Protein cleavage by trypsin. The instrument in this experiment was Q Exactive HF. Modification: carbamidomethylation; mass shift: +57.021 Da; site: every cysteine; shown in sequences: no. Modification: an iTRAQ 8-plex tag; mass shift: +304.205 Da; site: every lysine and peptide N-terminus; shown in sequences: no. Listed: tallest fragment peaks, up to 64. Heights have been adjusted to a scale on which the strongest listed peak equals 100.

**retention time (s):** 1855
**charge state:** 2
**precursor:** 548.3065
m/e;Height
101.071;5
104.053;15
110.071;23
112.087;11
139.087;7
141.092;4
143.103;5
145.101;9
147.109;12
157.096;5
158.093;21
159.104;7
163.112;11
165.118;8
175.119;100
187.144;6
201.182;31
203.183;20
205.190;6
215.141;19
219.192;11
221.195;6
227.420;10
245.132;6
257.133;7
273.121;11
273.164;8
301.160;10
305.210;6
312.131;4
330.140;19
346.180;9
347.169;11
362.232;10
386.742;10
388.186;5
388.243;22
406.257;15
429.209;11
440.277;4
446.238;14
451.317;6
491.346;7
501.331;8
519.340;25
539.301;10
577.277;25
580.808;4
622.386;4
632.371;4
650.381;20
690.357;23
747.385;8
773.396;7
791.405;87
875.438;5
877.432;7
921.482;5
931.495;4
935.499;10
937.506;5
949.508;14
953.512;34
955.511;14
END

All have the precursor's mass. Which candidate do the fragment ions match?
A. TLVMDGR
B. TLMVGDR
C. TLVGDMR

Candidate B: TLMVGDR. Matched b and y ions: 6 for A, 8 for B and 5 for C.

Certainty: fairly high, 95%
Identified fragments:
m/z 104.053: imm M
m/z 112.087: imm R-NH3
m/z 158.093: y1-NH3
m/z 175.119: y1
m/z 273.121: y2-NH3
m/z 305.210: cleaved tag
m/z 330.140: y3-NH3
m/z 347.169: y3
m/z 406.257: b1
m/z 429.209: y4-NH3
m/z 446.238: y4
m/z 491.346: a2
m/z 501.331: b2-H2O
m/z 519.340: b2
m/z 539.301: prec-H2O++
m/z 577.277: y5
m/z 622.386: a3
m/z 632.371: b3-H2O
m/z 650.381: b3
m/z 690.357: y6